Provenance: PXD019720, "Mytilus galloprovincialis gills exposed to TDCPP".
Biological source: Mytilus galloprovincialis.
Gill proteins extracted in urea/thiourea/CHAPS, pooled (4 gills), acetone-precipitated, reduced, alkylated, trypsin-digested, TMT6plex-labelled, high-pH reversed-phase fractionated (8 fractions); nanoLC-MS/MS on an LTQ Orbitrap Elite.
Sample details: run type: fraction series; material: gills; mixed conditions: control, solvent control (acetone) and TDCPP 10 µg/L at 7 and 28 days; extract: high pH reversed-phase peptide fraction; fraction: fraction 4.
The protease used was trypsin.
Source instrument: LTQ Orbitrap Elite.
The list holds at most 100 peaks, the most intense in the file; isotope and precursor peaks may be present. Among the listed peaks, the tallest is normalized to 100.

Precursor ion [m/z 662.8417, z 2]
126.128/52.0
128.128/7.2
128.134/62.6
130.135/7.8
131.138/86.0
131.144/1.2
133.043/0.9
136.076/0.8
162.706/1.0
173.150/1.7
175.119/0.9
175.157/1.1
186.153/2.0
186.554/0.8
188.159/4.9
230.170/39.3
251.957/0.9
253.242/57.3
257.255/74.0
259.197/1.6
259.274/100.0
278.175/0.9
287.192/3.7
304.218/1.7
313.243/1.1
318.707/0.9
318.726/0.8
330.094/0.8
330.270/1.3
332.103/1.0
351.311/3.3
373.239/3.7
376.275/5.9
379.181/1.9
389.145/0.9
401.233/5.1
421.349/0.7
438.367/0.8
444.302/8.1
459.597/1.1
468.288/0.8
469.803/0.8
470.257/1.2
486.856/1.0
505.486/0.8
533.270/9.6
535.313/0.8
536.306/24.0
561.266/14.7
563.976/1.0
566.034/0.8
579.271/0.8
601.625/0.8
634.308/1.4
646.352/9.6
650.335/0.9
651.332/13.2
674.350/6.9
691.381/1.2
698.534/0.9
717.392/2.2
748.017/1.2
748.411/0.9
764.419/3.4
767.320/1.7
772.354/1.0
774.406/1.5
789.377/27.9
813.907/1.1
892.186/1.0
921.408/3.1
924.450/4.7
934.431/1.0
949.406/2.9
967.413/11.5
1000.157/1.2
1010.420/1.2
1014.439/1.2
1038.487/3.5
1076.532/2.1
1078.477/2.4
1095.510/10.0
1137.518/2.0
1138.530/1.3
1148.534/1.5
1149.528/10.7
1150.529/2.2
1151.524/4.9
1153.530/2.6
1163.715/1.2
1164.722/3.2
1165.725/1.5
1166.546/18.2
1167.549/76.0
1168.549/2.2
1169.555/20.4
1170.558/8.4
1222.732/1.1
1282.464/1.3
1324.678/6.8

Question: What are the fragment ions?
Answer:
376.275	y1 +K[TMT6plex]
536.306	y2 +C[Carbamidomethyl]
651.332	y3 +D
764.419	y4 +I
924.450	y5 +C[Carbamidomethyl]
1038.487	y6 +N
287.192	b1 +[TMT6plex]-G
401.233	b2 +N
561.266	b3 +C[Carbamidomethyl]
674.350	b4 +I
789.377	b5 +D
949.406	b6 +C[Carbamidomethyl]
634.308	y3-NH3
772.354	b5-NH3
259.197	a1
373.239	a2
533.270	a3
646.352	a4
921.408	a6
1324.678	parent
133.043	immonium C(cam)
230.170	whole tag
126.128	tag reporter
128.128	tag reporter
128.134	tag reporter
130.135	tag reporter
131.138	tag reporter
131.144	tag reporter

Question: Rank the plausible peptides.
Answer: [TMT6plex]-GNC[Carbamidomethyl]IDC[Carbamidomethyl]K[TMT6plex]
Match confidence: 99%
Close rivals: n/a

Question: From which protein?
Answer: Uncharacterized protein (MGAL_10B054671, A0A8B6E647), residues 626 to 632.

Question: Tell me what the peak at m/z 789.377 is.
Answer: At m/z 789.377 the ion is b5, which denotes the first 5 residues (GNCID), charge 1+.

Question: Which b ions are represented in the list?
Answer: b1, b2, b3, b4, b5 and b6.

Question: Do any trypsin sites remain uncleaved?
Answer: Count: 0.